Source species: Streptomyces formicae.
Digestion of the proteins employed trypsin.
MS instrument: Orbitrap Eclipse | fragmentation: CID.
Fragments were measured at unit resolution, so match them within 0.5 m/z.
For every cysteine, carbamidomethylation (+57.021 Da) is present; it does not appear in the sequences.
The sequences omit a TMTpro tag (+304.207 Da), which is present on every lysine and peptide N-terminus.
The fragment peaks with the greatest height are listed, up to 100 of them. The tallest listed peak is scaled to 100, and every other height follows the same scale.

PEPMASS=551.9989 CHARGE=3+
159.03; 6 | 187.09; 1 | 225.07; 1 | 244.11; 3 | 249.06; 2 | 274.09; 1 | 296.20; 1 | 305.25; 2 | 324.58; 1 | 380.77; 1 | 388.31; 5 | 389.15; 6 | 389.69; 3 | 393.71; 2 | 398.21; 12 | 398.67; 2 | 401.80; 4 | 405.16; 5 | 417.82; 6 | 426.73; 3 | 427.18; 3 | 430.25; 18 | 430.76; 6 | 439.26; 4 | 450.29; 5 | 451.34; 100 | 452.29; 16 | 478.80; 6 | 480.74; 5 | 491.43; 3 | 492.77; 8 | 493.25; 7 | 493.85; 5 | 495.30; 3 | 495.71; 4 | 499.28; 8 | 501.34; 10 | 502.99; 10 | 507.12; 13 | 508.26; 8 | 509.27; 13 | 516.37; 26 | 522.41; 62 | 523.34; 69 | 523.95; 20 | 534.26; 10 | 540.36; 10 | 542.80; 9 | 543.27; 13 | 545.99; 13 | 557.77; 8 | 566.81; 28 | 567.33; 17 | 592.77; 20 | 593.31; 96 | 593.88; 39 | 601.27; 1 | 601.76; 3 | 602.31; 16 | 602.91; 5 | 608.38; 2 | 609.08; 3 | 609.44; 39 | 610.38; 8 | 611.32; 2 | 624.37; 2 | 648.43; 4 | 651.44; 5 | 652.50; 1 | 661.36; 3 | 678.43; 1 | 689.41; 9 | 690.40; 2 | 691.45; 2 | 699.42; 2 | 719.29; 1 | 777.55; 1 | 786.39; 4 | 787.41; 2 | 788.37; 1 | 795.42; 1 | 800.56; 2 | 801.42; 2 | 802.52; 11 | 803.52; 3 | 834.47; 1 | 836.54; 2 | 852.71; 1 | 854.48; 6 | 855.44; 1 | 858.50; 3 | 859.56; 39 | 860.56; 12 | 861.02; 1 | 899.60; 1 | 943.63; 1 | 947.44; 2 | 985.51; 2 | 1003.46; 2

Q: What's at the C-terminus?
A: Lysine (K).

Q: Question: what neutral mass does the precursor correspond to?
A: Taking the proton mass 1.00728 off the m/z and then multiplying by 3 gives 1652.975 Da.

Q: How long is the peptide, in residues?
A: Peptide length = 10 residues.

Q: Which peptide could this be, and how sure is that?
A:
- IAAELGWSAK, 99%

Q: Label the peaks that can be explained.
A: 159.03 Imm-W; 398.21 y4^2; 401.80 b5^2; 426.73 y5^2; 430.25 b6^2; 451.34 y1; 452.29 y1 M+1; 522.41 y2; 523.34 b7^2; 545.99 p-H2O^3; 566.81 b8^2; 593.31 b9-H2O^2; 602.31 b9^2; 609.44 y3; 610.38 y3 M+1; 689.41 b4; 690.40 b4 M+1; 802.52 b5; 803.52 b5 M+1; 859.56 b6; 860.56 b6 M+1

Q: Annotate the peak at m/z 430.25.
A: m/z 430.25 = b6^2; the first 6 residues (IAAELG), charge 2+.

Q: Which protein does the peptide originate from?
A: UDP-glucose 4-epimerase (KY5_3152, A0A291Q8P1), residues 294 to 303.

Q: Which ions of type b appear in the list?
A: b4, b5, b6, b7, b8 and b9.

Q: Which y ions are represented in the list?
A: y1, y2, y3, y4 and y5.